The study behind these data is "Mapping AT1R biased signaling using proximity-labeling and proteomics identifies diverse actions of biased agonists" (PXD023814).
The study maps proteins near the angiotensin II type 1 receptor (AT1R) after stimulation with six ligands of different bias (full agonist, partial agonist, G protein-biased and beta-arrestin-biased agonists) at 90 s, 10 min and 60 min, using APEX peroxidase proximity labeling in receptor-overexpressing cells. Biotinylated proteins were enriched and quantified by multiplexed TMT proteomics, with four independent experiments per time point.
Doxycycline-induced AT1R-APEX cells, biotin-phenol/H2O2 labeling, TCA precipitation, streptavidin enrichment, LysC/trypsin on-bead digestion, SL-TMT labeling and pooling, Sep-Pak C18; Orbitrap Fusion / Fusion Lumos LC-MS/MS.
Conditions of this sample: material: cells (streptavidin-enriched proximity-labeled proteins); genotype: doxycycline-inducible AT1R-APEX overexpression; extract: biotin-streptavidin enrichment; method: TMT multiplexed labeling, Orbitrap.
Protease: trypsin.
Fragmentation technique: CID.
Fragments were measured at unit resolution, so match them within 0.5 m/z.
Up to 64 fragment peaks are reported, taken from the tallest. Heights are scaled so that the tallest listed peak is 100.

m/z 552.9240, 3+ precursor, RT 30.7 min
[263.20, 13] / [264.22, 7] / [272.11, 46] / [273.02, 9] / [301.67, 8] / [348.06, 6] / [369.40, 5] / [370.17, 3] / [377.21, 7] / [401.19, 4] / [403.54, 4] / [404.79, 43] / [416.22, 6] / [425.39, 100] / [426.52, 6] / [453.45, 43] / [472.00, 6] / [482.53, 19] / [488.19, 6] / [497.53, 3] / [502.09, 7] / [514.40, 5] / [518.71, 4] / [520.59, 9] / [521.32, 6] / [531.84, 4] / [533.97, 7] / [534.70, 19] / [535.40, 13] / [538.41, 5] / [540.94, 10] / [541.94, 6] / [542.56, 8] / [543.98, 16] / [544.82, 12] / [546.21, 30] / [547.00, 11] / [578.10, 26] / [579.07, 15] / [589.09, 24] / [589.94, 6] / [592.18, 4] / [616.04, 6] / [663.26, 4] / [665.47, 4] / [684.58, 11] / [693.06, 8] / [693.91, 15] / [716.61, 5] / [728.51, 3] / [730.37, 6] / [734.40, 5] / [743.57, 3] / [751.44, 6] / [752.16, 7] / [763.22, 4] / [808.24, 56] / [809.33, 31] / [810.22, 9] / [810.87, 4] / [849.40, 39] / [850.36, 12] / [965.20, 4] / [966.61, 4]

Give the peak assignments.
ion	m/z
y(2)	272.11
y(4)	502.09
y(5)	589.09
y(6)	752.16
y(7)	849.40
y(7)^2	425.39
y(8)^2	482.53
b(3)	546.21
b(5)	808.24
b(5)^2	404.79
b(6)^2	453.45
b(7)^2	534.70
b(8)^2	578.10
b(10)^2 or b(4)	693.06
y(5) iso1	589.94
b(5) iso1	809.33
y(7) iso1	850.36

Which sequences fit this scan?
[+229.1629]-VGC[+57.0215]FDPYSDDPR
Confidence: 0.99

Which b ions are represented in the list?
b3, b5, b6, b7 and b8.